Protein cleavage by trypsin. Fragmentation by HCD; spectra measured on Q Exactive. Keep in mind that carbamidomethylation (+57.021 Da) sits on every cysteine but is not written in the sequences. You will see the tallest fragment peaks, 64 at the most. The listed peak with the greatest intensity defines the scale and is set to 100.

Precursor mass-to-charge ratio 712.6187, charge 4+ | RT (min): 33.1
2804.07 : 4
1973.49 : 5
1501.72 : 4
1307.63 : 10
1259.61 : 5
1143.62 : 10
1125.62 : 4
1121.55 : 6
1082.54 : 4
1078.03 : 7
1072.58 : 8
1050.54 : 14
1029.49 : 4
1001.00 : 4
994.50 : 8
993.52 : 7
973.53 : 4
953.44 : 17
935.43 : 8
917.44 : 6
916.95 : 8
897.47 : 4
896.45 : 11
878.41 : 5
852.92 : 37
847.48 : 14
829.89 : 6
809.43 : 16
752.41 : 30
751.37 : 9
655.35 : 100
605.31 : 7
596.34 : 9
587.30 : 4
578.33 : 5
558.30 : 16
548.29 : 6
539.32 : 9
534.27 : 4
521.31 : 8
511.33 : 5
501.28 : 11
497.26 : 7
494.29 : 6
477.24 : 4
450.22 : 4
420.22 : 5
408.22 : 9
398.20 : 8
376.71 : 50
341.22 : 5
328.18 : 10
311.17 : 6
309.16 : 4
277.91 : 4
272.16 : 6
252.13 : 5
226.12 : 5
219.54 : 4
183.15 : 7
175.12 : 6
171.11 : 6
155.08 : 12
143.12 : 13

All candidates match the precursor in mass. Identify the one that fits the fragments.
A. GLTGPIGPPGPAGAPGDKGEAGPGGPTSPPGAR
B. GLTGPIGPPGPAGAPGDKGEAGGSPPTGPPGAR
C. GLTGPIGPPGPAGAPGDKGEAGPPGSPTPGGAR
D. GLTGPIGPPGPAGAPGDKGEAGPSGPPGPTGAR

The answer is D.

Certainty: 99%
Peaks accounted for: y1 at 175.12, y5 at 501.28, y6 at 558.30, y7 at 655.35, y7^2 at 328.18, y8 at 752.41, y8^2 at 376.71, y9 at 809.43, y10 at 896.45, y11 at 993.52, y11^2 at 497.26, y12 at 1050.54, y15 at 1307.63, y19^2 at 852.92, y21^2 at 916.95, y23^2 at 1001.00, y24^2 at 1029.49, y25^2 at 1078.03, y26^3 at 751.37, b2 at 171.11, b3 at 272.16, b6 at 539.32, b7 at 596.34, b10 at 847.48, b13 at 1072.58, b14 at 1143.62, b4-H2O at 311.17, b5-H2O at 408.22, b6-H2O at 521.31, b7-H2O at 578.33, b14-H2O at 1125.62, a2 at 143.12, a6 at 511.33, int GP at 155.08, int GPA at 226.12, int GPP at 252.13, int GPPG at 309.16, int PGDK at 398.20, int PPGPA at 420.22